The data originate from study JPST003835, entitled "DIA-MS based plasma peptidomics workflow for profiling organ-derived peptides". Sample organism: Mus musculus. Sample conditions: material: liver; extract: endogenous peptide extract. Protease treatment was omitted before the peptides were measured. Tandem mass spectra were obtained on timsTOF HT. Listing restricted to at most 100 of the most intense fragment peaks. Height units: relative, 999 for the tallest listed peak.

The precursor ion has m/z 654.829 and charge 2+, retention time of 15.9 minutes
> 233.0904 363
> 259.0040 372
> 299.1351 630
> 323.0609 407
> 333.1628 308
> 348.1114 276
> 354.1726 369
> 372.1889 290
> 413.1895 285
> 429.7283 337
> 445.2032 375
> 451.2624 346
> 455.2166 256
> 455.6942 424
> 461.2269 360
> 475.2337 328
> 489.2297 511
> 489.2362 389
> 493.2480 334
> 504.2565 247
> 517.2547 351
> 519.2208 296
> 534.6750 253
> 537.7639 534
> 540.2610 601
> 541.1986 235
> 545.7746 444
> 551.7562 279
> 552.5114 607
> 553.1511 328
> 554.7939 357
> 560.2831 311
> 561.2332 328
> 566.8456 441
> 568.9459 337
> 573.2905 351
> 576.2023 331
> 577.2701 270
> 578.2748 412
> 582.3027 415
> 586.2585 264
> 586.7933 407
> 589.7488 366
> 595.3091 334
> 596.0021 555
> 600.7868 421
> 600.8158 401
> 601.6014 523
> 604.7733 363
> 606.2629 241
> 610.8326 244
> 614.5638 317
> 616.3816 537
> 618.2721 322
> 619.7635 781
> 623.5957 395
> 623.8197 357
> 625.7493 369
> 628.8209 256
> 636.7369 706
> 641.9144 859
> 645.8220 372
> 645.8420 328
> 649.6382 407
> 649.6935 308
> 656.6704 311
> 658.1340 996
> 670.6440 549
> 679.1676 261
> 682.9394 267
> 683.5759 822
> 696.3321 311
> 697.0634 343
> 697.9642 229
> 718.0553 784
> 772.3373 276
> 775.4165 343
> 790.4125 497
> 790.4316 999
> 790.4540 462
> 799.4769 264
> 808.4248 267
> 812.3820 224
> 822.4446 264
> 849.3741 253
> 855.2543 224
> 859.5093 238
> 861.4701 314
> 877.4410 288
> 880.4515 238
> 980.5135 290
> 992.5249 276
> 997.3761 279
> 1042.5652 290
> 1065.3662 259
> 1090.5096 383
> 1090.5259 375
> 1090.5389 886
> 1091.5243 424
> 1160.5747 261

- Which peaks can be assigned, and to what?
  299.1351 -> b4-H2O, 445.2032 -> b10-NH3²⁺, 489.2297 -> b11²⁺, 519.2208 -> b6, 545.7746 -> b12²⁺, 586.7933 -> b13-NH3²⁺, 595.3091 -> b13²⁺, 606.2629 -> b7, 616.3816 -> y6, 645.8220 -> precursor-H2O²⁺, 790.4316 -> y8, 849.3741 -> b9, 861.4701 -> y9, 992.5249 -> y10, 1090.5259 -> b12, 1091.5243 -> b12 M+1

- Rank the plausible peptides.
  SGATMASSRGALVT
Posterior probability: 90%

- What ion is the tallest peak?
  The peak at m/z 790.4316 is the ion y8, which here means the last 8 residues (SSRGALVT), charge 1+.